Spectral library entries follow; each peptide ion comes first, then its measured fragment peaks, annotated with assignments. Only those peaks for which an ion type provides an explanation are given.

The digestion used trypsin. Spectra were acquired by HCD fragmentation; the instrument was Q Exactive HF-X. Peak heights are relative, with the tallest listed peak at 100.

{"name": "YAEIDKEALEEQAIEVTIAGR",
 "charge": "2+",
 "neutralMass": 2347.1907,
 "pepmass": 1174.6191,
 "peaks": [[136.0773, 12, "imm Y"], [175.1216, 36, "y1"], [207.1159, 16, "a2"], [232.1438, 35, "y2"], [235.1109, 39, "b2"], [244.1325, 10, "internal DK"], [303.1818, 65, "y3"], [357.2189, 9, "internal IDK"], [364.1550, 100, "b3"], [416.2677, 26, "y4"], [449.2455, 18, "a4"], [477.2409, 24, "b4"], [517.3173, 77, "y5"], [592.2683, 36, "b5"], [616.3885, 42, "y6"], [720.3680, 22, "b6"], [745.4314, 65, "y7"], [831.4020, 29, "b7-H2O"], [849.4104, 69, "b7"], [858.5162, 36, "y8"], [878.9850, 44, "y16 2+"], [920.4481, 59, "b8"], [929.5554, 42, "y9"], [936.5025, 19, "y17 2+"], [993.0461, 21, "y18 2+"], [1033.5354, 46, "b9"], [1162.5804, 26, "b10"], [1165.6233, 36, "parent-H2O 2+"], [1166.1129, 62, "parent-NH3 2+"], [1186.6562, 64, "y11"], [1291.6294, 13, "b11"], [1292.6316, 14, "b11 isotope"], [1315.7015, 90, "y12"], [1419.6799, 13, "b12"], [1428.7919, 55, "y13"], [1499.8311, 76, "y14"], [1603.8008, 13, "b14"], [1628.8734, 54, "y15"], [1756.9819, 10, "y16"], [1872.0039, 10, "y17"]]}
Confidence: very high

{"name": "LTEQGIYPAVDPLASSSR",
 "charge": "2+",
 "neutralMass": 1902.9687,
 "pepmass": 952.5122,
 "peaks": [[101.0728, 4, "imm Q"], [136.0777, 5, "imm Y"], [143.1200, 7, "internal GI-CO"], [171.1152, 5, "internal GI"], [175.1216, 5, "y1"], [197.1313, 5, "b2-H2O"], [215.1424, 6, "b2"], [231.1006, 5, "internal TE"], [299.1757, 9, "internal QGI"], [326.1750, 6, "b3-H2O"], [359.1617, 6, "internal TEQ"], [383.1964, 5, "internal PAVD"], [436.2220, 6, "y4"], [472.2479, 8, "b4"], [501.2717, 4, "a5"], [507.2594, 5, "y5"], [511.2584, 9, "b5-H2O"], [512.2444, 4, "b5-NH3"], [529.2692, 15, "b5"], [614.3617, 9, "a6"], [624.3433, 8, "b6-H2O"], [631.8295, 5, "y12 2+"], [642.3546, 10, "b6"], [717.3976, 53, "y7"], [787.4090, 7, "b7-H2O"], [805.4213, 6, "b7"], [832.4262, 13, "y8"], [931.4949, 5, "y9"], [1002.5350, 5, "y10"], [1099.5898, 100, "y11"], [1262.6555, 51, "y12"], [1375.7397, 5, "y13"], [1432.7610, 11, "y14"]]}
Confidence: high

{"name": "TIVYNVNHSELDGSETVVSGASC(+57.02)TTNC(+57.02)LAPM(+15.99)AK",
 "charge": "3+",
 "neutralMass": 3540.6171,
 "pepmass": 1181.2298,
 "peaks": [[147.1149, 2, "y1"], [187.1468, 7, "a2"], [201.1266, 2, "y2-NH3"], [215.1422, 9, "b2"], [218.1531, 4, "y2"], [245.0992, 5, "internal PM(+15.99)"], [314.2122, 6, "b3"], [316.1370, 3, "internal APM(+15.99)"], [365.1908, 3, "y3"], [398.2458, 18, "y4-CH4SO"], [444.2345, 2, "y4-H2O"], [462.2447, 100, "y4"], [469.2835, 4, "y5-CH4SO"], [533.2829, 22, "y5"], [646.3715, 4, "y6"], [721.8556, 2, "b13 2+"], [756.3680, 2, "b14-H2O 2+"], [806.3989, 6, "y7"], [820.8945, 3, "b15-H2O 2+"], [829.9007, 2, "b15 2+"], [871.4172, 16, "b16-H2O 2+"], [880.4222, 7, "b16 2+"], [920.4450, 4, "y8"], [920.9541, 7, "b17-H2O 2+"], [921.4510, 10, "b17-NH3 2+"], [929.9591, 2, "b17 2+"], [979.4914, 2, "b18 2+"], [1021.4996, 3, "y9"], [1122.5449, 5, "y10"], [1157.5748, 4, "b10"], [1270.6602, 6, "b11"], [1282.5784, 4, "y11"], [1283.5732, 5, "y11 isotope"], [1369.6129, 6, "y12"], [1370.6056, 7, "y12 isotope"], [1385.6901, 6, "b12"], [1440.6494, 2, "y13"], [1441.6483, 3, "y13 isotope"], [1497.6738, 4, "y14"], [1498.6653, 5, "y14 isotope"], [1529.7385, 2, "b14"], [1584.7091, 5, "y15"], [1658.7887, 2, "b15"], [1683.7843, 2, "y16"], [1858.9141, 2, "b17"], [1957.9805, 2, "b18"]]}
Confidence: very high

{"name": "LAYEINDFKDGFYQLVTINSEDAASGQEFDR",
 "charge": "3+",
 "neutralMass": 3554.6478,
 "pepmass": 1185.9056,
 "peaks": [[101.0726, 12, "imm Q"], [120.0826, 19, "imm F"], [136.0777, 89, "imm Y"], [157.1359, 13, "a2"], [175.1215, 44, "y1"], [185.1311, 20, "b2"], [187.1468, 23, "internal TI-CO"], [215.1422, 16, "internal TI"], [290.1504, 19, "y2"], [292.1331, 31, "internal YQ"], [293.1158, 35, "internal YE"], [348.1968, 27, "b3"], [364.1552, 40, "internal AYE"], [406.2023, 14, "internal YEI"], [437.2216, 30, "y3"], [449.2468, 20, "a4"], [477.2411, 90, "b4"], [562.3336, 15, "a5"], [566.2650, 33, "y4"], [590.3270, 33, "b5"], [694.3277, 13, "y5"], [707.3449, 17, "b12 2+"], [751.3470, 71, "y6"], [819.3995, 18, "b7"], [838.3808, 100, "y7"], [844.4045, 12, "b14-NH3 2+"], [852.9097, 46, "b14 2+"], [853.4117, 63, "b14 2+ isotope"], [909.4271, 97, "y8"], [966.4725, 13, "b8"], [980.4557, 51, "y9"], [1000.5135, 18, "b17-H2O 2+"], [1095.4838, 50, "y10"], [1224.5265, 34, "y11"], [1311.5641, 52, "y12"], [1408.5840, 21, "y13-NH3"], [1413.6881, 20, "b12"], [1425.6062, 96, "y13"], [1538.6940, 24, "y14"], [1622.7168, 14, "y15-NH3"], [1639.7430, 50, "y15"]]}
Confidence: very high

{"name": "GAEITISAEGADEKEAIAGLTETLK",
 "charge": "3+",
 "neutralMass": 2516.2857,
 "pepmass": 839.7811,
 "peaks": [[101.0727, 26, "a2"], [102.0568, 18, "imm E"], [129.0678, 55, "b2"], [129.1041, 16, "y1-H2O"], [147.1148, 15, "y1"], [187.1470, 11, "internal IT-CO"], [197.1314, 11, "internal IT-H2O"], [215.1422, 23, "internal IT"], [242.1531, 13, "internal IAG"], [243.1366, 9, "internal EI"], [258.1121, 100, "b3"], [260.2000, 9, "y2"], [343.2024, 18, "a4"], [361.2507, 11, "y3"], [371.1975, 23, "b4"], [444.2508, 7, "a5"], [454.2350, 33, "b5-H2O"], [472.2455, 31, "b5"], [490.2933, 10, "y4"], [567.3210, 19, "b6-H2O"], [585.3322, 9, "b6"], [591.3434, 14, "y5"], [761.4515, 48, "y7"], [823.4473, 19, "y16 2+"], [832.4893, 51, "y8"], [887.9714, 16, "y17 2+"], [923.4878, 33, "y18 2+"], [945.5759, 20, "y9"], [967.0060, 96, "y19 2+"], [1014.5255, 8, "b21 2+"], [1016.6169, 15, "y10"], [1023.5477, 57, "y20 2+"], [1074.0723, 98, "y21 2+"], [1130.6185, 19, "y22 2+"], [1145.6608, 20, "y11"]]}
Confidence: very high

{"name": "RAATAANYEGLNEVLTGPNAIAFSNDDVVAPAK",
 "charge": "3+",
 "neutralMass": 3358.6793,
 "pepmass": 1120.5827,
 "peaks": [[129.1038, 7, "y1-H2O"], [147.1149, 16, "y1"], [169.0998, 7, "internal AP"], [212.1064, 11, "internal PN"], [218.1537, 7, "y2"], [244.0965, 17, "internal NE"], [283.1446, 17, "internal PNA"], [315.2073, 100, "y3"], [340.1665, 14, "internal GPNA"], [343.1664, 9, "internal NEV"], [368.2359, 6, "y4-H2O"], [386.2454, 68, "y4"], [414.2025, 7, "internal EGLN"], [471.2739, 8, "b5"], [485.3161, 18, "y5"], [542.3149, 11, "b6"], [584.3872, 7, "y6"], [616.8127, 10, "b12 2+"], [656.3584, 13, "b7"], [672.8254, 12, "b13-NH3 2+"], [681.3352, 85, "b13 2+"], [699.4202, 8, "y7"], [722.3631, 9, "b14-NH3 2+"], [730.8710, 18, "b14 2+"], [814.4369, 6, "y8"], [814.9347, 11, "y16 2+"], [819.4211, 13, "b8"], [837.9374, 9, "b16 2+"], [928.4828, 11, "y9"], [948.4664, 29, "b9"], [998.5096, 7, "b20-H2O 2+"], [999.0132, 10, "b20-NH3 2+"], [1005.4864, 13, "b10"], [1007.5168, 25, "b20 2+"], [1015.5188, 38, "y10"], [1118.5726, 24, "b11"], [1162.5902, 39, "y11"], [1232.6201, 8, "b12"], [1233.6285, 73, "y12"], [1346.7131, 30, "y13"], [1361.6622, 18, "b13"], [1417.7582, 8, "y14"], [1460.7388, 27, "b14"], [1573.8204, 29, "b15"], [1628.8525, 13, "y16"], [1629.8447, 19, "y16 isotope"], [1674.8733, 18, "b16"], [1685.8666, 11, "y17"], [1686.8700, 18, "y17 isotope"], [1731.8942, 14, "b17"], [1786.9265, 7, "y18"]]}
Confidence: very high